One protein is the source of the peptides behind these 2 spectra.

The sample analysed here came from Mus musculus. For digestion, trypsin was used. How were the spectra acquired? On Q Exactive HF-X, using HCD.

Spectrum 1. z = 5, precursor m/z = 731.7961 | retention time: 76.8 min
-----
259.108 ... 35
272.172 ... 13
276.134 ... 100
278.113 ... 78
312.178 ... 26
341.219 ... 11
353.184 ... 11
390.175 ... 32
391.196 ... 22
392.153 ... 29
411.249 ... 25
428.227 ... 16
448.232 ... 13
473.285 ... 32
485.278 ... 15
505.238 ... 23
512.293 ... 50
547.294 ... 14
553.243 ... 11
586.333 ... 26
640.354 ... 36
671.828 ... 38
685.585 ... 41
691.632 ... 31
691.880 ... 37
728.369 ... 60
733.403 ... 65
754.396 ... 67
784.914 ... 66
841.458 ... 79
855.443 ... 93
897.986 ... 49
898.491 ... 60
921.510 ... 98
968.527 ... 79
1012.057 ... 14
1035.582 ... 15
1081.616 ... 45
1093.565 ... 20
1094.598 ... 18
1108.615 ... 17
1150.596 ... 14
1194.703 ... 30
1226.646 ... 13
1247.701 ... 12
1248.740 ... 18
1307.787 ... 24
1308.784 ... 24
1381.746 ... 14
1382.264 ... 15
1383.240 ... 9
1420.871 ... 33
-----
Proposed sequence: FQNYNILPGGVHVSETQNHVIILILTNQTVHR 99%
Fragment matches:
  259.108 b2-NH3
  276.134 b2
  278.113 internal NY
  312.178 y2
  341.219 internal NIL
  390.175 b3
  391.196 internal YNI
  411.249 y3
  428.227 y7++
  448.232 internal PGGVH
  505.238 internal NYNI
  512.293 y4
  553.243 b4
  640.354 y5
  754.396 y6
  855.443 y7
  921.510 y25+++
  968.527 y8
  1081.616 y9
  1108.615 y19++
  1194.703 y10
  1307.787 y11
  1308.784 y11 iso1
  1381.746 y25++
  1420.871 y12

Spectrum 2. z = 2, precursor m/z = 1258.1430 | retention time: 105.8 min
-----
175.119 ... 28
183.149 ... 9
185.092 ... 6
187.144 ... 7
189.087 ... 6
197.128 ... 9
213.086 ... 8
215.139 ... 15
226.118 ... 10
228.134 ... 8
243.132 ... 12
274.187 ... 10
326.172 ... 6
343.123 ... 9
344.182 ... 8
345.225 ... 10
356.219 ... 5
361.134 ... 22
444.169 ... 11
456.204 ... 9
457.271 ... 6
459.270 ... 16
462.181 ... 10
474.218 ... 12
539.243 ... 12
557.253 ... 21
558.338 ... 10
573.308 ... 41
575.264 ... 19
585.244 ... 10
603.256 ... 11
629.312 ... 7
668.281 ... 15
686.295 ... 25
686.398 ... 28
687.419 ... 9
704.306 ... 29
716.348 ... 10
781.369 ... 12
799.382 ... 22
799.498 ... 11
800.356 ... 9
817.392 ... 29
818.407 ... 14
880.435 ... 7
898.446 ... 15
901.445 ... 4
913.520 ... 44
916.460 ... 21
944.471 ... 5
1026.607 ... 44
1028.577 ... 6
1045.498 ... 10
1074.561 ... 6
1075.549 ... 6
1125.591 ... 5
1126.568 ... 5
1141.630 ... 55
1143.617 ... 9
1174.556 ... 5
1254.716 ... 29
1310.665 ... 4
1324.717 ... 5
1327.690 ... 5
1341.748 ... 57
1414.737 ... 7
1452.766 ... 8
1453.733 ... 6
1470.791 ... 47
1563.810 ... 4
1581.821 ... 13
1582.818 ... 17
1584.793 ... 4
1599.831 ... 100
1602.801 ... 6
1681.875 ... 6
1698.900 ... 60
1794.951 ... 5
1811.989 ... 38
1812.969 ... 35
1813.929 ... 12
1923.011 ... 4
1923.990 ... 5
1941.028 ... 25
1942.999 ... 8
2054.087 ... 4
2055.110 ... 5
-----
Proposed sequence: TSGDTLELVEESLDLNLLNNAVR 99%
Fragment matches:
  175.119 y1
  187.144 internal TL-CO
  189.087 b2
  197.128 internal TL-H2O
  215.139 internal TL
  228.134 internal LN
  243.132 internal LE
  274.187 y2
  326.172 internal TLE-H2O
  343.123 b4-H2O
  344.182 internal TLE
  345.225 y3
  356.219 internal LEL
  361.134 b4
  444.169 b5-H2O
  459.270 y4
  462.181 b5
  557.253 b6-H2O
  573.308 y5
  575.264 b6
  686.295 b7-H2O
  686.398 y6
  704.306 b7
  799.382 b8-H2O
  817.392 b8
  898.446 b9-H2O
  913.520 y8
  916.460 b9
  1026.607 y9
  1045.498 b10
  1141.630 y10
  1174.556 b11
  1254.716 y11
  1324.717 y12-NH3
  1341.748 y12
  1452.766 y13-H2O
  1470.791 y13
  1581.821 y14-H2O
  1582.818 y14-NH3
  1599.831 y14
  1681.875 y15-NH3
  1698.900 y15
  1794.951 y16-NH3
  1811.989 y16
  1923.011 y17-H2O
  1923.990 y17-NH3
  1941.028 y17
  1942.999 b18
  2054.087 y18

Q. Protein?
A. Nuclear pore complex protein Nup160 (Nup160, Q9Z0W3).

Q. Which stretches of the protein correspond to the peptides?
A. TSGDTLELVEESLDLNLLNNAVR (73-95), FQNYNILPGGVHVSETQNHVIILILTNQTVHR (98-129).

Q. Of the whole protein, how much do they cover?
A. 55 of its 1402 residues (4%).